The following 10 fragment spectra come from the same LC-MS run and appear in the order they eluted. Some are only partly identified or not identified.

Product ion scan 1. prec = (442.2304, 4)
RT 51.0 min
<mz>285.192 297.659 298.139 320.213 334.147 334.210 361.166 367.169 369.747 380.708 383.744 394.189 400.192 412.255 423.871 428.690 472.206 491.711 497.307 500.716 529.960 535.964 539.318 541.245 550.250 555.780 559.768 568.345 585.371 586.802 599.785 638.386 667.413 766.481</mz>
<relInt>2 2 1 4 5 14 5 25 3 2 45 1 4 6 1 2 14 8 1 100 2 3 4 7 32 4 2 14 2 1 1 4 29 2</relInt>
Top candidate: KPSIAAVVGSM[Oxidation]DAHPNR [0.90]
Residues the ladder does not order: K1-A5, M11-D12, A13-R17
Assigned peaks: 297.659 is y5²⁺; 428.690 is y7²⁺; 472.206 is y8²⁺; 500.716 is y9²⁺; 334.147 is y9³⁺; 550.250 is y10²⁺; 367.169 is y10³⁺; 599.785 is y11²⁺; 400.192 is y11³⁺; 423.871 is y12³⁺; 497.307 is b5; 568.345 is b6; 667.413 is b7; 334.210 is b7²⁺; 766.481 is b8; 383.744 is b8²⁺; 412.255 is b9²⁺; 586.802 is b12²⁺; 491.711 is y9-H2O²⁺; 541.245 is y10-H2O²⁺; 285.192 is a3; 539.318 is int PSIAAV

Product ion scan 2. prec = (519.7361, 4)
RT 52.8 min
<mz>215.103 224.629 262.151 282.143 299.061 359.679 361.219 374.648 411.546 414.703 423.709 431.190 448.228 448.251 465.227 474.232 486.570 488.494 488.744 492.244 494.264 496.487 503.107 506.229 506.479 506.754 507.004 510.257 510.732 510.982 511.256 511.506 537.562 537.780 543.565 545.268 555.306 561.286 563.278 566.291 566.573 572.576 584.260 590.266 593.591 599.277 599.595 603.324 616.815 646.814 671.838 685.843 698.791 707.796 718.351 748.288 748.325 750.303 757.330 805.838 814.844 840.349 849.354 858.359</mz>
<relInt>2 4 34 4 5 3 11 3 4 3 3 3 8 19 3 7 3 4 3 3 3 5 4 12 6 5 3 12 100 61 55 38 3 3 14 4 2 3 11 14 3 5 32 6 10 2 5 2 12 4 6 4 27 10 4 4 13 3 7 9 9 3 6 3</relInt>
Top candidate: ESRDYDLDHPGEVDSVSR [0.90]
Residues the ladder does not order: E1-L7, D8-E12, S17-R18
Assigned peaks: 262.151 is y2; 361.219 is y3; 448.251 is y4; 224.629 is y4²⁺; 563.278 is y5; 282.143 is y5²⁺; 599.277 is y11²⁺; 707.796 is b12²⁺; 757.330 is b13²⁺; 814.844 is b14²⁺; 543.565 is b14³⁺; 858.359 is b15²⁺; 572.576 is b15³⁺; 545.268 is y5-H2O; 590.266 is y11-H2O²⁺; 646.814 is y12-H2O²⁺; 748.288 is b6-H2O; 374.648 is b6-H2O²⁺; 431.190 is b7-H2O²⁺; 698.791 is b12-H2O²⁺; 748.325 is b13-H2O²⁺; 805.838 is b14-H2O²⁺; 849.354 is b15-H2O²⁺

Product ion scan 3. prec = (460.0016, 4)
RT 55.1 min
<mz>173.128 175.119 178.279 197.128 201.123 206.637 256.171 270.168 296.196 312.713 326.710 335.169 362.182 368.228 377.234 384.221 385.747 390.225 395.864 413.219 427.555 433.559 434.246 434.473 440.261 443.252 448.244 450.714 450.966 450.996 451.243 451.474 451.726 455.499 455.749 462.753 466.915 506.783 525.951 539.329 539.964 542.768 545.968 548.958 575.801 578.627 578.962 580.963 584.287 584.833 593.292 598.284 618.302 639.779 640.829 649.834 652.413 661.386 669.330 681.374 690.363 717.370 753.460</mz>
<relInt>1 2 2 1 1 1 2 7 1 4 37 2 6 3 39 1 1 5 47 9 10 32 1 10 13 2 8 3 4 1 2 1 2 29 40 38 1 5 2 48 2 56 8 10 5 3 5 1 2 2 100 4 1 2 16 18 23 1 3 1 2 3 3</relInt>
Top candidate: SRPVVITC[Carbamidomethyl]VRPGGPADR [0.99]
Residues the ladder does not order: S1-V4, P11-D16
Assigned peaks: 175.119 is y1; 669.330 is y7; 335.169 is y7²⁺; 413.219 is y8²⁺; 462.753 is y9²⁺; 542.768 is y10²⁺; 362.182 is y10³⁺; 593.292 is y11²⁺; 395.864 is y11³⁺; 649.834 is y12²⁺; 433.559 is y12³⁺; 440.261 is b4; 539.329 is b5; 270.168 is b5²⁺; 652.413 is b6; 326.710 is b6²⁺; 753.460 is b7; 377.234 is b7²⁺; 506.783 is b9²⁺; 584.833 is b10²⁺; 390.225 is b10³⁺; 584.287 is y11-H2O²⁺; 640.829 is y12-H2O²⁺; 690.363 is y13-H2O²⁺; 368.228 is b7-H2O²⁺; 448.244 is b8-H2O²⁺; 681.374 is b13-H2O²⁺; 455.499 is parent-H2O⁴⁺; 455.749 is parent-NH3⁴⁺; 197.128 is int PV; 296.196 is int PVV

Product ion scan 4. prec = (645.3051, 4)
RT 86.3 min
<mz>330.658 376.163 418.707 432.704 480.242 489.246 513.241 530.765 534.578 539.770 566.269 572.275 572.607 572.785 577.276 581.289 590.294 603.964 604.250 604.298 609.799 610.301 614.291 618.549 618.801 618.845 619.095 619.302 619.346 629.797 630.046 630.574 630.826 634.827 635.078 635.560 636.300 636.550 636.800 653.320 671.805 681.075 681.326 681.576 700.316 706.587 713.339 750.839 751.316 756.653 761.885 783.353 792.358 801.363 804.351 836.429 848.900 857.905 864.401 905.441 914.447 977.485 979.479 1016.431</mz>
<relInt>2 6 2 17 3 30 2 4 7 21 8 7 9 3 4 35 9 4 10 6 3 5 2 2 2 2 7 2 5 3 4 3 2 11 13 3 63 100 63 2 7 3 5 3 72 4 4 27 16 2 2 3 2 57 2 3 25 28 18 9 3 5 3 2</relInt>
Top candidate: RGETC[Carbamidomethyl]FLLTTGDYTC[Carbamidomethyl]ASDGGIRK [0.90]
Residues the ladder does not order: R1-C5, Y13-K23
Assigned peaks: 614.291 is y11²⁺; 671.805 is y12²⁺; 700.316 is y13²⁺; 750.839 is y14²⁺; 801.363 is y15²⁺; 534.578 is y15³⁺; 857.905 is y16²⁺; 572.275 is y16³⁺; 914.447 is y17²⁺; 604.250 is b5; 751.316 is b6; 376.163 is b6²⁺; 864.401 is b7; 432.704 is b7²⁺; 977.485 is b8; 489.246 is b8²⁺; 539.770 is b9²⁺; 590.294 is b10²⁺; 618.801 is b11²⁺; 792.358 is y15-H2O²⁺; 848.900 is y16-H2O²⁺; 905.441 is y17-H2O²⁺; 480.242 is b8-H2O²⁺; 530.765 is b9-H2O²⁺; 581.289 is b10-H2O²⁺; 609.799 is b11-H2O²⁺; 1016.431 is b18-NH3²⁺; 572.607 is y16³⁺ 13C; 610.301 is b11-H2O²⁺ 13C; 619.302 is b11²⁺ 13C

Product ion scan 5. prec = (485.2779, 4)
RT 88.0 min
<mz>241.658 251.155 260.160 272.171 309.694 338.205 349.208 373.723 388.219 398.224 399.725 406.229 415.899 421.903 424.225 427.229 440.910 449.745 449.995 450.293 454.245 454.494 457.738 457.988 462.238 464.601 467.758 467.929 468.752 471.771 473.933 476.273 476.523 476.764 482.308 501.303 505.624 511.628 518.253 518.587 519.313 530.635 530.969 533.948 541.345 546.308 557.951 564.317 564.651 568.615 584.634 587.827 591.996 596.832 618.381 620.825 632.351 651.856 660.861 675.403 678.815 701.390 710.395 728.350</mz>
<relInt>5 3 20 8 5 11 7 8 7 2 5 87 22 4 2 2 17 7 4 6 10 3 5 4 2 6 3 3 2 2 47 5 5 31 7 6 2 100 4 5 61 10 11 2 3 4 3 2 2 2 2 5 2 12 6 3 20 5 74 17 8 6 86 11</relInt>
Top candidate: LRVGFNHGPLTAGVIGTTK [0.90]
Residues the ladder does not order: L1-L10, T18-K19
Assigned peaks: 349.208 is y3; 406.229 is y4; 519.313 is y5; 260.160 is y5²⁺; 618.381 is y6; 309.694 is y6²⁺; 675.403 is y7; 338.205 is y7²⁺; 373.723 is y8²⁺; 546.308 is b10²⁺; 596.832 is b11²⁺; 398.224 is b11³⁺; 632.351 is b12²⁺; 421.903 is b12³⁺; 660.861 is b13²⁺; 440.910 is b13³⁺; 710.395 is b14²⁺; 473.933 is b14³⁺; 511.628 is b15³⁺; 530.635 is b16³⁺; 564.317 is b17³⁺; 388.219 is y4-H2O; 501.303 is y5-H2O; 251.155 is y5-H2O²⁺; 587.827 is b11-H2O²⁺; 651.856 is b13-H2O²⁺; 701.390 is b14-H2O²⁺; 530.969 is b16³⁺ 13C; 564.651 is b17³⁺ 13C

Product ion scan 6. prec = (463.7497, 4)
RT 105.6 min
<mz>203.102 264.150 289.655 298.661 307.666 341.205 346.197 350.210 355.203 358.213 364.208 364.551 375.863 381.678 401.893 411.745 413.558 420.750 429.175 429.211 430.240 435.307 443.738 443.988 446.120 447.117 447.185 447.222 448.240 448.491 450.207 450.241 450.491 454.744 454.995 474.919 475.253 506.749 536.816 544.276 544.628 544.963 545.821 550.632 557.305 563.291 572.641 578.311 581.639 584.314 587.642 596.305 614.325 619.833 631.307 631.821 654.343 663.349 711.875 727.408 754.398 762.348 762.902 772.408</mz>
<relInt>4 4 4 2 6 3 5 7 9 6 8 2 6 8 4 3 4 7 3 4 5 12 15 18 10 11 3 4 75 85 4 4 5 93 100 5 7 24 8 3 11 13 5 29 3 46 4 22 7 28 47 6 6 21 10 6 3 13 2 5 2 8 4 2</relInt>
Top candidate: TTRAPSLLLHMSSFYK [0.99]
Residues the ladder does not order: R3-A4, S13-K16
Assigned peaks: 544.276 is y4; 631.307 is y5; 762.348 is y6; 381.678 is y6²⁺; 450.207 is y7²⁺; 506.749 is y8²⁺; 563.291 is y9²⁺; 375.863 is y9³⁺; 619.833 is y10²⁺; 413.558 is y10³⁺; 663.349 is y11²⁺; 711.875 is y12²⁺; 474.919 is y12³⁺; 550.632 is y14³⁺; 584.314 is y15³⁺; 203.102 is b2; 430.240 is b4; 264.150 is b5²⁺; 614.325 is b6; 307.666 is b6²⁺; 727.408 is b7; 364.208 is b7²⁺; 420.750 is b8²⁺; 545.821 is b10²⁺; 654.343 is y11-H2O²⁺; 298.661 is b6-H2O²⁺; 355.203 is b7-H2O²⁺; 411.745 is b8-H2O²⁺; 536.816 is b10-H2O²⁺; 762.902 is b14-H2O²⁺; 475.253 is y12³⁺ 13C

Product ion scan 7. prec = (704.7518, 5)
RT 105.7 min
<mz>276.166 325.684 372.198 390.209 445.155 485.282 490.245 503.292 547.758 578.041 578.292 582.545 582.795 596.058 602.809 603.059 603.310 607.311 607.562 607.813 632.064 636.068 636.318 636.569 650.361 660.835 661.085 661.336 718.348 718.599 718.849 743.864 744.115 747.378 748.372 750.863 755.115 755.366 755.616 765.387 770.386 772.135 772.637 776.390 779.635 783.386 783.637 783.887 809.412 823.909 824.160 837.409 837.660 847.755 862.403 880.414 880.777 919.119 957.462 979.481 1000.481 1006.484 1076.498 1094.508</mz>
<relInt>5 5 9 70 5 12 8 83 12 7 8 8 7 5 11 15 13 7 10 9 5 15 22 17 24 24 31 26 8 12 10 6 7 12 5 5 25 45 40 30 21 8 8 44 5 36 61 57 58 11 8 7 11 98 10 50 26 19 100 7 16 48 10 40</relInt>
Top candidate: DIKPEYQYM[Oxidation]PRPGLRPAPNSVDVDDFINTR [0.90]
Residues the ladder does not order: D1-N19, T29-R30
Assigned peaks: 276.166 is y2; 390.209 is y3; 503.292 is y4; 650.361 is y5; 325.684 is y5²⁺; 765.387 is y6; 880.414 is y7; 979.481 is y8; 490.245 is y8²⁺; 1094.508 is y9; 547.758 is y9²⁺; 747.378 is b19³⁺; 776.390 is b20³⁺; 809.412 is b21³⁺; 847.755 is b22³⁺; 880.777 is b23³⁺; 919.119 is b24³⁺; 957.462 is b25³⁺; 1006.484 is b26³⁺; 372.198 is y3-H2O; 485.282 is y4-H2O; 862.403 is y7-H2O; 1076.498 is y9-H2O; 445.155 is int DVDD

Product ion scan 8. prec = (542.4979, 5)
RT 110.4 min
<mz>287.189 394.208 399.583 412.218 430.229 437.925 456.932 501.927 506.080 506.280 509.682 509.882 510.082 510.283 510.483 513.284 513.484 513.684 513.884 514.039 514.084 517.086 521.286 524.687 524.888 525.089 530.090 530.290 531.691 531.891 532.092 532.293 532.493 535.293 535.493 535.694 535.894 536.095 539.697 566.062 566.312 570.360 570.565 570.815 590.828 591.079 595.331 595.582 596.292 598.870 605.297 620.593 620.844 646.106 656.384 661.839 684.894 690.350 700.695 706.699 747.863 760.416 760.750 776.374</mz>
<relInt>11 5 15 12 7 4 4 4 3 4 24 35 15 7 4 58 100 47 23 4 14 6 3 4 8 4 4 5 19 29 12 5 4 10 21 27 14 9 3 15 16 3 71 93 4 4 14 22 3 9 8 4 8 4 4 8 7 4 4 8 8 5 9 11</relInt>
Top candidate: AGTTVPESIHSFIGDGLVKPEALNKK [0.60]; else something else [0.40]
Assigned peaks: 287.189 is y5²⁺; 570.360 is y10²⁺; 598.870 is y11²⁺; 399.583 is y11³⁺; 656.384 is y12²⁺; 437.925 is y12³⁺; 684.894 is y13²⁺; 456.932 is y13³⁺; 760.416 is y21³⁺; 430.229 is b5; 412.218 is b5-H2O; 605.297 is b12-H2O²⁺; 661.839 is b13-H2O²⁺; 690.350 is b14-H2O²⁺; 747.863 is b15-H2O²⁺; 776.374 is b16-H2O²⁺; 760.750 is y21³⁺ 13C

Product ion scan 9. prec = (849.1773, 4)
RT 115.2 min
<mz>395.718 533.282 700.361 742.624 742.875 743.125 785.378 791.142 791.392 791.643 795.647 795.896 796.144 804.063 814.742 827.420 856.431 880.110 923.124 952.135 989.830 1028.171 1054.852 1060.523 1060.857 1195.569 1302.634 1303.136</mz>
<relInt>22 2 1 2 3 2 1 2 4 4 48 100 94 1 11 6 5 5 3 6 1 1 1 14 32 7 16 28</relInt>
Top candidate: TLPDLSEASPFHGQQLGSGLRPAEDTRGPFGR [0.90]
Residues the ladder does not order: T1-L2, S9-H12, G13-D25, T26-R27, G28-F30, G31-R32
Assigned peaks: 533.282 is y5; 395.718 is y7²⁺; 700.361 is y20³⁺; 856.431 is y24³⁺; 880.110 is y25³⁺; 923.124 is y26³⁺; 952.135 is y27³⁺; 989.830 is y28³⁺; 1028.171 is y29³⁺; 1060.523 is y30³⁺; 795.647 is y30⁴⁺; 827.420 is b8; 1302.634 is b25²⁺; 1054.852 is b30³⁺; 795.896 is y30⁴⁺ 13C; 796.144 is y30⁴⁺ 13C2; 1060.857 is y30³⁺ 13C; 1303.136 is b25²⁺ 13C

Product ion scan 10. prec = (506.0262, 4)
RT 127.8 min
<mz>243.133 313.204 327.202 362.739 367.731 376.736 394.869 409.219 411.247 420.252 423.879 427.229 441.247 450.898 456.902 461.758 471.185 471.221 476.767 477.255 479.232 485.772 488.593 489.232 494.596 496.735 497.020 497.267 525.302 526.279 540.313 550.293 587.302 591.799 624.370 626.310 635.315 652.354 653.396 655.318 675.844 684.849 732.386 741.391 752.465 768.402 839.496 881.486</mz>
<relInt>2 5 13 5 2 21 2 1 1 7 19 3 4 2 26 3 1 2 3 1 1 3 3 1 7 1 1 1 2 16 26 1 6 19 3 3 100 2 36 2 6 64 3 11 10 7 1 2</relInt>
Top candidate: KGPGSLLVSMEQLASYGRK [0.90]
Residues the ladder does not order: K1-S5, Q12-K19
Assigned peaks: 461.758 is y8²⁺; 526.279 is y9²⁺; 591.799 is y10²⁺; 394.869 is y10³⁺; 635.315 is y11²⁺; 423.879 is y11³⁺; 684.849 is y12²⁺; 456.902 is y12³⁺; 741.391 is y13²⁺; 494.596 is y13³⁺; 427.229 is b5; 540.313 is b6; 653.396 is b7; 327.202 is b7²⁺; 752.465 is b8; 376.736 is b8²⁺; 839.496 is b9; 420.252 is b9²⁺; 485.772 is b10²⁺; 550.293 is b11²⁺; 626.310 is y11-H2O²⁺; 675.844 is y12-H2O²⁺; 732.386 is y13-H2O²⁺; 409.219 is b5-H2O; 367.731 is b8-H2O²⁺; 411.247 is b9-H2O²⁺; 476.767 is b10-H2O²⁺; 477.255 is b10-NH3²⁺

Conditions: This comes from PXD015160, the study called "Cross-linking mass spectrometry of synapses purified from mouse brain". The sample is from Mus musculus. Cross-linking mass spectrometry of mouse hippocampal synaptosomes cross-linked with DSSO to map synaptic protein complexes. Three biologically independent replicates were analysed, each fractionated by strong cation exchange. Peptides were produced with trypsin as the protease. Peptides were fragmented with CID and the spectra were recorded on LTQ Orbitrap.